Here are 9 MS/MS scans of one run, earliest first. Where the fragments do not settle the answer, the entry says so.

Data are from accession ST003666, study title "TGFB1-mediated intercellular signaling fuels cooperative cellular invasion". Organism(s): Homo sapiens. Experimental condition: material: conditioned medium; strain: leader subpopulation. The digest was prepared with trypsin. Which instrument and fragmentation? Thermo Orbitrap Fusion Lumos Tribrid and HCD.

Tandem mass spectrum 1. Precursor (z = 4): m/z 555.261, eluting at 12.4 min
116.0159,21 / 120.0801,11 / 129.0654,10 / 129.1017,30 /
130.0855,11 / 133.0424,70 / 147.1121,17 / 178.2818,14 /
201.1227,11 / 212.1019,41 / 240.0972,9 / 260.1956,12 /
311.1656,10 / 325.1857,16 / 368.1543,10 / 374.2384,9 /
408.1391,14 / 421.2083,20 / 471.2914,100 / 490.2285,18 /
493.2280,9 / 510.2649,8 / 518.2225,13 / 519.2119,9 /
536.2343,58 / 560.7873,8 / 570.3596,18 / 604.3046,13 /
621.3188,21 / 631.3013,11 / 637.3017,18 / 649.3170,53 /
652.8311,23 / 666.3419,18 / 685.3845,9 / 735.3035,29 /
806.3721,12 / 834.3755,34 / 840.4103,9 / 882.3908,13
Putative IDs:
  KYEDIC(+57.02)PSTHNM(+57.02)DVPNIK | 45%
  KYEDIC(+57.02)PSTH(+57.02)NMDVPNIK | 25%
  anything else | 30%
The site of the modification is ambiguous.
Measured neutral mass: 2217.015 Da
Marked peaks for the first candidate: 471.2914 y4, 133.0424 imm. C(cam), 536.2343 b4, 649.3170 b5, 212.1019 PN internal, 129.1017 y1-H2O, 621.3188 a5, 421.2083 b3, 570.3596 y5, 147.1121 y1, 325.1857 PNI internal, 408.1391 YED internal, 518.2225 b4-H2O, 260.1956 y2, 130.0855 y1-NH3, 631.3013 b5-H2O, 374.2384 y3, 685.3845 y6, 519.2119 b4-NH3

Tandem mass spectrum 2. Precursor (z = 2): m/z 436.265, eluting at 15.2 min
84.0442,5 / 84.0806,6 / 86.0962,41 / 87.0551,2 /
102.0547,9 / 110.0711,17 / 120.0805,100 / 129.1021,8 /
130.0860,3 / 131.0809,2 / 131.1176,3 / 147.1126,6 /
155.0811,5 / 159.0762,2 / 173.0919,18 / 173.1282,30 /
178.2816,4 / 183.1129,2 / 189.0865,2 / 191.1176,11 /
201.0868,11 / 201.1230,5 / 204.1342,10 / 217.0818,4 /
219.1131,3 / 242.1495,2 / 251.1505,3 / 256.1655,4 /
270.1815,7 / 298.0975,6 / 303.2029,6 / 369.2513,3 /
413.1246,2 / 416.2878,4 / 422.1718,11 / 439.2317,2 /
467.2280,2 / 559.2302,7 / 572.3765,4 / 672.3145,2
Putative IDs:
  AEVGVLVGK | 90%
PTMs: none | Elemental formula: C39H70N10O12 | Monoisotopic mass: 870.5175 Da | Protein: Profilin-1 (PFN1, P07737) | Residues: 46-54 | Taxon: Homo sapiens | Measured neutral mass: 870.515 Da
Marked peaks: 86.0962 imm. L/I, 173.0919 a2, 201.0868 b2, 204.1342 y2, 102.0547 imm. E, 129.1021 y1-H2O, 270.1815 GVL internal, 303.2029 y3, 147.1126 y1, 84.0806 imm. K-NH3, 84.0442 imm. E-H2O, 256.1655 VGV internal, 416.2878 y4, 572.3765 y6, 130.0860 y1-NH3, 369.2513 VGVL internal

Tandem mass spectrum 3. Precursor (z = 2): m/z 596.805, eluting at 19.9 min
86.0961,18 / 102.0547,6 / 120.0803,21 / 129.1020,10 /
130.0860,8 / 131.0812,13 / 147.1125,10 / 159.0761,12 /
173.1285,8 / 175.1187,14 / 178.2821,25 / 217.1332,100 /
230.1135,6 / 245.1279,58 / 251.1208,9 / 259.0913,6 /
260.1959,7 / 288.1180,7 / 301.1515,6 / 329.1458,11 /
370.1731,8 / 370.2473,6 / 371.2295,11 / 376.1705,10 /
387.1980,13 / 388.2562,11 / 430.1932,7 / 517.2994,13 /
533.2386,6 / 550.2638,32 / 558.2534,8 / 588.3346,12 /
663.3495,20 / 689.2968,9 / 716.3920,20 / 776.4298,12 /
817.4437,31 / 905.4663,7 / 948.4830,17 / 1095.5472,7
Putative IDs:
  PFMTGAAEQIK | 99%
PTMs: none | Elemental formula: C53H85N13O16S | Monoisotopic mass: 1191.5958 Da | Measured neutral mass: 1191.595 Da
Marked peaks: 217.1332 a2, 245.1279 b2, 817.4437 y8, 120.0803 imm. F, 716.3920 y7, 86.0961 imm. L/I, 948.4830 y9, 131.0812 TG-CO internal, 517.2994 y4, 159.0761 TG internal, 588.3346 y5, 371.2295 y3-NH3, 329.1458 AEQ internal, 388.2562 y3, 376.1705 b3, 147.1125 y1, 129.1020 y1-H2O, 130.0860 y1-NH3, 260.1959 y2, 1095.5472 y10, 370.2473 y3-H2O, 301.1515 TGAA internal, 102.0547 imm. E, 230.1135 TGA internal

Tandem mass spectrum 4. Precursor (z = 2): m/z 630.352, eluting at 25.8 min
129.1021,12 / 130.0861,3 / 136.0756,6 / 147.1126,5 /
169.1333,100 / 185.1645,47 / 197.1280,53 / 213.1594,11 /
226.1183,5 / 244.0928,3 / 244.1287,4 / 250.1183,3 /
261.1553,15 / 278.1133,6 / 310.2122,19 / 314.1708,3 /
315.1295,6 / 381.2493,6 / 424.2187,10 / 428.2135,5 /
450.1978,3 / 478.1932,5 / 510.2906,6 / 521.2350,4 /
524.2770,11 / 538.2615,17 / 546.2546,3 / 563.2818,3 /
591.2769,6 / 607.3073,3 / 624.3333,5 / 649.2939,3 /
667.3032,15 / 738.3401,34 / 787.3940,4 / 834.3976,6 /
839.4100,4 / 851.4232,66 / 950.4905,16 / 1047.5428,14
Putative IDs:
  LVPVLAENYNK | 99%
PTMs: none | Elemental formula: C58H94N14O17 | Monoisotopic mass: 1258.6921 Da | Protein: Serotransferrin (TF, P02787) | Residues: 423-433 | Taxon: Homo sapiens | Measured neutral mass: 1258.689 Da
Marked peaks: 169.1333 VP-CO internal, 851.4232 y7, 197.1280 VP internal, 185.1645 a2, 738.3401 y6, 310.2122 b3, 538.2615 y4, 950.4905 y8, 261.1553 y2, 667.3032 y5, 1047.5428 y9, 129.1021 y1-H2O, 213.1594 b2, 524.2770 y9++, 424.2187 y3, 315.1295 AEN internal, 381.2493 PVLA internal, 510.2906 PVLAE internal, 834.3976 y7-NH3, 278.1133 NY internal, 136.0756 imm. Y, 624.3333 PVLAEN internal, 428.2135 LAEN internal, 147.1126 y1, 478.1932 AENY internal, 244.1287 y2-NH3, 521.2350 y4-NH3, 649.2939 y5-H2O, 250.1183 NY-CO internal, 244.0928 EN internal, 314.1708 LAE internal, 130.0861 y1-NH3

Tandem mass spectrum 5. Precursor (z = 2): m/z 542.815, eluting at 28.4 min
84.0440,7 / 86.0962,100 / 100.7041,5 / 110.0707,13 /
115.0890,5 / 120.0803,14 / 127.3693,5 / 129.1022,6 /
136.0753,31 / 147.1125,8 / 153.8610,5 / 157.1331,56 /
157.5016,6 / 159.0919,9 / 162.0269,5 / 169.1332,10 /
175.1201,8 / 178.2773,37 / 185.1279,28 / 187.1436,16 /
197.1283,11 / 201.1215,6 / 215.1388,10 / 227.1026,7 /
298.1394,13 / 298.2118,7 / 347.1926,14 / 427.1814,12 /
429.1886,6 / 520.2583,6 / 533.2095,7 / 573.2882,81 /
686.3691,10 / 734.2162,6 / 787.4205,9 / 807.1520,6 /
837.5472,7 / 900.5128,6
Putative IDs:
  ALLTIPEAEK | 99%
PTMs: none | Elemental formula: C49H85N11O16 | Monoisotopic mass: 1083.6176 Da | Protein: Cullin-associated NEDD8-dissociated protein 1 (CAND1, Q86VP6) | Residues: 1182-1191 | Taxon: Homo sapiens | Measured neutral mass: 1083.615 Da
Marked peaks: 86.0962 imm. L/I, 573.2882 y5, 157.1331 a2, 185.1279 b2, 187.1436 LT-CO internal, 347.1926 y3, 298.1394 PEA internal, 427.1814 PEAE internal, 197.1283 LT-H2O internal, 686.3691 y6, 215.1388 LT internal, 787.4205 y7, 147.1125 y1, 84.0440 imm. E-H2O, 298.2118 b3, 227.1026 PE internal, 129.1022 y1-H2O, 900.5128 y8

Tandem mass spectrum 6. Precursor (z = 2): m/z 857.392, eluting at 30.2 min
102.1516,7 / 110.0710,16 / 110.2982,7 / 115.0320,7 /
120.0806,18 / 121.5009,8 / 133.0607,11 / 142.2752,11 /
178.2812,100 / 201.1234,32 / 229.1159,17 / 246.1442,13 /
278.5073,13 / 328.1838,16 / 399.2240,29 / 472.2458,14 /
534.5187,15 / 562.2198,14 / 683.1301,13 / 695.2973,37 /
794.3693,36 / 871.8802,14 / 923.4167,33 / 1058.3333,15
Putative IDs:
  DLEAEHVEVEDTTLN | 90%
PTMs: none | Elemental formula: C71H112N18O31 | Monoisotopic mass: 1712.7741 Da | Protein: BolA-like protein 2 (BOLA2, Q9H3K6) | Residues: 15-29 | Taxon: Homo sapiens | Measured neutral mass: 1712.769 Da
Marked peaks: 695.2973 b6, 794.3693 b7, 923.4167 b8, 201.1234 a2, 229.1159 b2, 110.0710 imm. H, 328.1838 VEV internal, 246.1442 y2, 133.0607 y1

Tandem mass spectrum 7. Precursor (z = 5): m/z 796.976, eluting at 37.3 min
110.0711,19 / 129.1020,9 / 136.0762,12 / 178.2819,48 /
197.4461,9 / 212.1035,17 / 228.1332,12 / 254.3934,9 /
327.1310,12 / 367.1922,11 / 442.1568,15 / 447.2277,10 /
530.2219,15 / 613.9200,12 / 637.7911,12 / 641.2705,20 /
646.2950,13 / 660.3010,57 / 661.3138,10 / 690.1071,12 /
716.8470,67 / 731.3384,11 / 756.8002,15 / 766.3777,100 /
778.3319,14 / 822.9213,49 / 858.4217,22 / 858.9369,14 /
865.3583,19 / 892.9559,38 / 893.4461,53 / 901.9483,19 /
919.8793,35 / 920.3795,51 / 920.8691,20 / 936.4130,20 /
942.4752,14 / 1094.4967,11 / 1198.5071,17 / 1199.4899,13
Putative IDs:
  VLGTHTSDEQNHLVIASVQLPNDDAQFDASHYDSEK | 90%
PTMs: none | Elemental formula: C170H258N48O63 | Monoisotopic mass: 3979.8460 Da | Protein: Histone-binding protein RBBP4 (RBBP4, Q09028) | Residues: 67-102 | Taxon: Homo sapiens | Measured neutral mass: 3979.844 Da
Marked peaks: 766.3777 b14++, 716.8470 b13++, 660.3010 b12++, 893.4461 b17-NH3++, 920.3795 y16++ iso1, 822.9213 b15++, 892.9559 b17-H2O++, 919.8793 y16++, 641.2705 y5, 936.4130 y8, 865.3583 y7, 110.0711 imm. H, 901.9483 b17++, 212.1035 PN internal, 1198.5071 y10, 442.1568 PNDD internal, 778.3319 y6, 942.4752 b18-H2O++, 228.1332 VQ internal, 136.0762 imm. Y, 327.1310 PND internal, 129.1020 y1-H2O

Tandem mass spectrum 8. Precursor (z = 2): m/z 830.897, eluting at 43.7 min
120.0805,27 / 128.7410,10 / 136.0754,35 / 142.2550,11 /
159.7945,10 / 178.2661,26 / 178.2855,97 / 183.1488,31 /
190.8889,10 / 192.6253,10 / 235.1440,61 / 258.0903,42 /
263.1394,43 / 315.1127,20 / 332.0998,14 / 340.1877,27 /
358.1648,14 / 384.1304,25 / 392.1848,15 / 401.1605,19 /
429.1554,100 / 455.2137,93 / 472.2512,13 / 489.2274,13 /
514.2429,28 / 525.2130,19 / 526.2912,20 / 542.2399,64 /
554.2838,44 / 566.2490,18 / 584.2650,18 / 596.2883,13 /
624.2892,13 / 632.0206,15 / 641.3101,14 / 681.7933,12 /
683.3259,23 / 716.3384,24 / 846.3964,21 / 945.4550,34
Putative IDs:
  YVEPIEDVPC(+57.02)GNIVG | 80%
  anything else | 20%
Measured neutral mass: 1659.779 Da
Marked peaks: 429.1554 PC(+57.02)GN internal, 455.2137 PIED internal, 542.2399 PC(+57.02)GNI internal, 235.1440 a2, 554.2838 PIEDV internal, 263.1394 b2, 136.0754 imm. Y, 945.4550 b8, 340.1877 EPI internal, 716.3384 y7, 846.3964 b7, 315.1127 PC(+57.02)G internal, 392.1848 b3, 641.3101 PC(+57.02)GNIV internal, 332.0998 C(+57.02)GN internal, 489.2274 b4

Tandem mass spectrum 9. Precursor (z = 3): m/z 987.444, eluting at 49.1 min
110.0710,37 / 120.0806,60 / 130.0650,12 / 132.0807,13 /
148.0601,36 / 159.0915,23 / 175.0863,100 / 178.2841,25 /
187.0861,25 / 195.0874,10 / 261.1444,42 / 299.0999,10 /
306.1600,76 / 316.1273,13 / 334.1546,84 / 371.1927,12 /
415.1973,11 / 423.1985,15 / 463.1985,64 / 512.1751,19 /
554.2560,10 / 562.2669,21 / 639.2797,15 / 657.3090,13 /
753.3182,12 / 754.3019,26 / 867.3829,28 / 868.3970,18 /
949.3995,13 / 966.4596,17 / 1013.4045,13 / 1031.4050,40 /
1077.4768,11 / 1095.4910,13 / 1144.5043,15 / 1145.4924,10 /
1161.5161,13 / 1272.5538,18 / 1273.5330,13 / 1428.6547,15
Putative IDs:
  FWEVISDEHGIDPTGTYHGDSDLQLE | 90%
PTMs: none | Elemental formula: C131H186N32O47 | Monoisotopic mass: 2959.3148 Da | Measured neutral mass: 2959.310 Da
Marked peaks: 334.1546 b2, 306.1600 a2, 463.1985 b3, 120.0806 imm. F, 261.1444 y2, 110.0710 imm. H, 148.0601 y1, 159.0915 imm. W, 562.2669 b4, 639.2797 y11++, 1428.6547 b12, 423.1985 HGID internal, 657.3090 b11++, 316.1273 WE internal, 371.1927 y3-H2O, 415.1973 WEV internal, 195.0874 HG internal